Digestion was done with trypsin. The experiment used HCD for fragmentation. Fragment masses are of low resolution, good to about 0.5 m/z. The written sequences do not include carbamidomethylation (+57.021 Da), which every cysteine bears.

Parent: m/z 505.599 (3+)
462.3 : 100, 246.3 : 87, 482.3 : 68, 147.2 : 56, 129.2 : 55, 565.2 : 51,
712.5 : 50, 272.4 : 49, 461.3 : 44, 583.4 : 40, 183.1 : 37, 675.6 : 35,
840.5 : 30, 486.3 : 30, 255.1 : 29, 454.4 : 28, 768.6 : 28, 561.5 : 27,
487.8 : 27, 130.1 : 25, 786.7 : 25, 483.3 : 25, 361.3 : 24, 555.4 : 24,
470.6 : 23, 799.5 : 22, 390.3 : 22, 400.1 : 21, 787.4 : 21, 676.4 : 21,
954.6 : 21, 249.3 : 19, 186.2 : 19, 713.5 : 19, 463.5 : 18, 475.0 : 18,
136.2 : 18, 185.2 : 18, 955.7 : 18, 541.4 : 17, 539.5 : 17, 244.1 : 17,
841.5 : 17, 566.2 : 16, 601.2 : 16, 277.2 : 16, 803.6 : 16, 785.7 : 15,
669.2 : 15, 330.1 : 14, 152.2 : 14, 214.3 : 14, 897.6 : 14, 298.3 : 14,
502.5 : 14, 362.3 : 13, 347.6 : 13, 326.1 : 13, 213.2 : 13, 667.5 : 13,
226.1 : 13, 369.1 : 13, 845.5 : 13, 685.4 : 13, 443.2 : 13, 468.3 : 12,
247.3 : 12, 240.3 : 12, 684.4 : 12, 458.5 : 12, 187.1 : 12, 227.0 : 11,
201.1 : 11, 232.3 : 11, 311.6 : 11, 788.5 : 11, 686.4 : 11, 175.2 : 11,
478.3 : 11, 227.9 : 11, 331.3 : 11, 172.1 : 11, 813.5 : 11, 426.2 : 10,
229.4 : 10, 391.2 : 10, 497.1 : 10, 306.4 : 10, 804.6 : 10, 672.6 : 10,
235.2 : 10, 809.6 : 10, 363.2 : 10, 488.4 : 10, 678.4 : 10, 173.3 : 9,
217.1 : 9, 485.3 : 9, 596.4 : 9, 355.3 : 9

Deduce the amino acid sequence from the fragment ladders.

The precursor is at m/z 505.599, its charge is 3+, and its neutral mass is 1513.775 Da.

Take water plus a proton (19.018) as the start and read the y series from the C-terminus:
y1 147.2: +128.2 = K/Q
y2 246.3: +99.1 = V
y3 361.3: +115.0 = D
y4 462.3: +101.0 = T
y5 561.5: +99.2 = V
y6 675.6: +114.1 = N
y7 803.6: +128.0 = K/Q
Step from the last y ion to MH+: 711.2 = a gap, left open

The b series is read from the N-terminus and starts from a proton (1.007):
b2 272.4: +271.4 = a mass that would fit D + R
b3 369.1: +96.7 = P
b4 482.3: +113.2 = L/I
b5 583.4: +101.1 = T
b6 712.5: +129.1 = E
b7 840.5: +128.0 = K/Q
b8 954.6: +114.1 = N

Result: [gap 271.4]PLTE(K/Q)NVTDV(K/Q), incomplete where a mass is shown. Mass does not tell L from I, so L stands for either.

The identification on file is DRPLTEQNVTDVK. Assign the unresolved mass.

DR weighs 271.128, for the gap of 271.4.
Whole peptide: calculated 1513.774 Da, measured 1513.775.

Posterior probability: 0.99
Peak assignments: 129.2: y1-H2O, 147.2: y1, 246.3: y2, 272.4: b2, 361.3: y3, 369.1: b3, 462.3: y4, 463.5: y4 isotope, 482.3: b4, 483.3: b4 isotope, 561.5: y5, 583.4: b5, 675.6: y6, 712.5: b6, 713.5: b6 isotope, 803.6: y7, 804.6: y7 isotope, 840.5: b7, 841.5: b7 isotope, 954.6: b8